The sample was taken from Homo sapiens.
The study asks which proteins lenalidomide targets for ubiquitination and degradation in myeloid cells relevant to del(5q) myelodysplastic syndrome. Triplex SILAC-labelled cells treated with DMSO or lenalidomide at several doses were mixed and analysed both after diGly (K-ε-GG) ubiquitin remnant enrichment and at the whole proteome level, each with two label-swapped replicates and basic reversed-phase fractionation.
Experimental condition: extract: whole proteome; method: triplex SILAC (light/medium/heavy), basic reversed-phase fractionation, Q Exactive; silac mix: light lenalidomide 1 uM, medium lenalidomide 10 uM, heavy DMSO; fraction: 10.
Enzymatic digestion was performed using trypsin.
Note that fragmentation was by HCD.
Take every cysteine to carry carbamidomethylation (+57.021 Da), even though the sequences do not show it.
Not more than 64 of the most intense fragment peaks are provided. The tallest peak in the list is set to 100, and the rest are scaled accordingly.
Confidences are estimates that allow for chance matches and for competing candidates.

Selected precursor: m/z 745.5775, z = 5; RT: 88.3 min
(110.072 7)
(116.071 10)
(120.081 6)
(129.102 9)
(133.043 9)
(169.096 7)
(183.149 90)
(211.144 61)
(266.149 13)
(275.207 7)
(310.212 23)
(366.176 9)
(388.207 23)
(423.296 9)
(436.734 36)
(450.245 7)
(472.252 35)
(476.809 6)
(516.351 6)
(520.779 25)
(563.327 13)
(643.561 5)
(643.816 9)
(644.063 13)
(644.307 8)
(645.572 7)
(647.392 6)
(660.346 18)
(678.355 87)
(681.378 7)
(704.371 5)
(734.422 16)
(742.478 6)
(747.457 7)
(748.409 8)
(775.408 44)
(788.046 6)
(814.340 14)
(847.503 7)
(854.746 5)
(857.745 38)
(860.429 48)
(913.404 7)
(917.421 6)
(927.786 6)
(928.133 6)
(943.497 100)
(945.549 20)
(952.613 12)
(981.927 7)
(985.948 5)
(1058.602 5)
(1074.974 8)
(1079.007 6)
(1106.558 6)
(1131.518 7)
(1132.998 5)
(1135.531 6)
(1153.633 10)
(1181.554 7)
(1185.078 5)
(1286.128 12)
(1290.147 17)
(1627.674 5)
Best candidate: ALQHLDPPAPLPLVIWHGMGDSCCNPLSMGAIKK (prob. 99%)
Theoretical neutral mass: 3722.8558 Da | Error: -1.2 ppm | Intensity explained: 73% | From protein: Palmitoyl-protein thioesterase 1 (PPT1, P50897) | Taxon: Homo sapiens | Measured neutral mass: 3722.851 Da | Order not fixed by the main ion series: A1-H4, P12-V14, G18-C24, N25-P26, G30-I32
Peak identities: y2 275.207; y5 516.351; y6 647.392; y7 734.422; y8 847.503; y10 1058.602; y17++ 913.404; y18++ 981.927; y19++ 1074.974; y20++ 1131.518; y23++ 1286.128; y23+++ 857.745; y25+++ 927.786; b4 450.245; b5 563.327; b6 678.355; b7 775.408; b7++ 388.207; b8++ 436.734; b9 943.497; b9++ 472.252; b10++ 520.779; b11 1153.633; y1-H2O 129.102; b6-H2O 660.346; internal PA 169.096; internal PL-CO 183.149; internal PL 211.144; internal PPA 266.149; internal PLV 310.212; internal HLD 366.176; internal LPLV 423.296; imm H 110.072; imm C(cam) 133.043